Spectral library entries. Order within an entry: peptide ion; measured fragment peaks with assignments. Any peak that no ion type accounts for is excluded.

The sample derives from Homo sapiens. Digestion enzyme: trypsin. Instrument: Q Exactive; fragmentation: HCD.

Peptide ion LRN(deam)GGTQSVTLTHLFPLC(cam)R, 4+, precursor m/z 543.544
253.165:138 b2-NH3
352.198:142 int. LTH
355.683:140 b7-H2O²⁺
385.219:329 b3
471.267:131 a5
471.751:285 y7²⁺
499.262:380 b5
522.278:181 y8²⁺
545.287:999 y4
572.312:123 a6
582.300:404 b6-H2O
600.311:216 b6
629.339:495 y10²⁺
692.349:920 y5
722.391:264 y12²⁺
728.358:260 b7
797.392:240 b8-H2O
798.383:166 b8-NH3
805.437:603 y6
942.497:413 y7
1043.546:319 y8
How sure: 0.95

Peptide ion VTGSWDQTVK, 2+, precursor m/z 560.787
201.123:376 b2
228.170:69 y2-H2O
229.154:82 y2-NH3
230.149:95 a3
240.135:154 b3-H2O
258.145:79 b3
274.119:94 int. SW
302.113:288 int. WD
475.285:164 y4
590.315:176 y5
776.392:293 y6
863.422:184 y7
920.444:999 y8
1021.493:414 y9
How sure: 0.99

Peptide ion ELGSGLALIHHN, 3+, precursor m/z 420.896
202.082:72 int. GSG
215.139:793 a2
225.123:501 b2-H2O
242.150:206 int. GLA
243.134:129 b2
252.109:73 y2-H2O
253.092:74 y2-NH3
258.145:158 int. LGS
270.119:924 y2
275.124:356 int. HH
315.165:101 int. LGSG
352.696:238 y6²⁺
364.235:176 int. LIH
388.209:140 int. IHH
407.178:828 y3
409.237:83 y7²⁺
435.271:259 int. ALIH
437.748:162 y8²⁺
501.291:107 int. LIHH
520.262:535 y4
616.320:69 y5-NH3
633.347:603 y5
687.356:86 y6-NH3
704.384:999 y6
874.487:100 y8
How sure: 0.99

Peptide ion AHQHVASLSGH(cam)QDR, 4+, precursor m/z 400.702
209.103:638 b2
258.144:445 int. VAS
306.647:309 y4²⁺
322.673:251 b6²⁺
335.158:348 y5²⁺
337.161:521 b3
378.672:397 y6²⁺
382.939:505 y13⁴⁺
418.206:999 y3
435.212:462 y7²⁺
446.226:310 a4
474.222:805 b4
478.729:419 y8²⁺
514.246:516 y9²⁺
563.785:364 y10²⁺
612.286:477 y4
669.307:523 y5
756.335:797 y6
How sure: 0.90